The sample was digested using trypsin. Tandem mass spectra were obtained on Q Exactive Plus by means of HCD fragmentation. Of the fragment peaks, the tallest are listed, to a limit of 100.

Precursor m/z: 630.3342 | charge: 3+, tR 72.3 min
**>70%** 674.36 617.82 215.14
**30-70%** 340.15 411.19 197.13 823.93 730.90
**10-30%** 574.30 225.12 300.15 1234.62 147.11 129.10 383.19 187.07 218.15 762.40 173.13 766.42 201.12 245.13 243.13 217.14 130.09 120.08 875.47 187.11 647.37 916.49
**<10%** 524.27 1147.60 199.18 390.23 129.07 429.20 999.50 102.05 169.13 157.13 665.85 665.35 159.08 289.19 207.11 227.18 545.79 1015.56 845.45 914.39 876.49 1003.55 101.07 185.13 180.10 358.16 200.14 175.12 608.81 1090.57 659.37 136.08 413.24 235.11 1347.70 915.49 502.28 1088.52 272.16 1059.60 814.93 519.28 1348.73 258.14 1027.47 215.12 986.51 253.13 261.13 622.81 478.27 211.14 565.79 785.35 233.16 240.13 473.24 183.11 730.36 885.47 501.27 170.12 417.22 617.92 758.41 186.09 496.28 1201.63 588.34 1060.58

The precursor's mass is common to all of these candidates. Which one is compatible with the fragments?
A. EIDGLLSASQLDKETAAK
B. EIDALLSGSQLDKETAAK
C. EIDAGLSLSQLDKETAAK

EIDALLSGSQLDKETAAK, choice B.

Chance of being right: 99%
Matched peaks:
m/z 674.36: y13^2+
m/z 617.82: y12^2+
m/z 215.14: a2
m/z 340.15: b3-H2O
m/z 411.19: b4-H2O
m/z 823.93: y16^2+
m/z 730.90: y14^2+
m/z 574.30: y11^2+
m/z 225.12: b2-H2O
m/z 300.15: internal IDA
m/z 1234.62: y12
m/z 147.11: y1
m/z 129.10: y1-H2O
m/z 187.07: internal DA
m/z 218.15: y2
m/z 762.40: y7
m/z 766.42: y15^2+
m/z 201.12: y2-NH3
m/z 243.13: b2
m/z 130.09: y1-NH3
m/z 875.47: y8
m/z 187.11: y4-NH3^2+
m/z 647.37: y6
m/z 524.27: b5-H2O
m/z 1147.60: y11
m/z 199.18: internal LL-CO
m/z 390.23: y4
m/z 429.20: b4
m/z 102.05: a1
m/z 157.13: internal AL-CO
m/z 665.85: y13-NH3^2+
m/z 665.35: y13-H2O^2+
m/z 159.08: internal DA-CO
m/z 289.19: y3
m/z 227.18: internal LL
m/z 545.79: y10^2+
m/z 1003.55: y9
m/z 101.07: Q immonium
m/z 185.13: internal AL
m/z 358.16: b3
m/z 200.14: y2-H2O
m/z 608.81: y12-H2O^2+
m/z 1090.57: y10
m/z 413.24: internal IDAL
m/z 1347.70: y13
m/z 502.28: y9^2+
m/z 272.16: y3-NH3
m/z 814.93: y16-H2O^2+
m/z 519.28: y5
m/z 258.14: internal KE
m/z 986.51: y9-NH3
m/z 565.79: y11-NH3^2+
m/z 240.13: internal KE-H2O
m/z 501.27: y5-H2O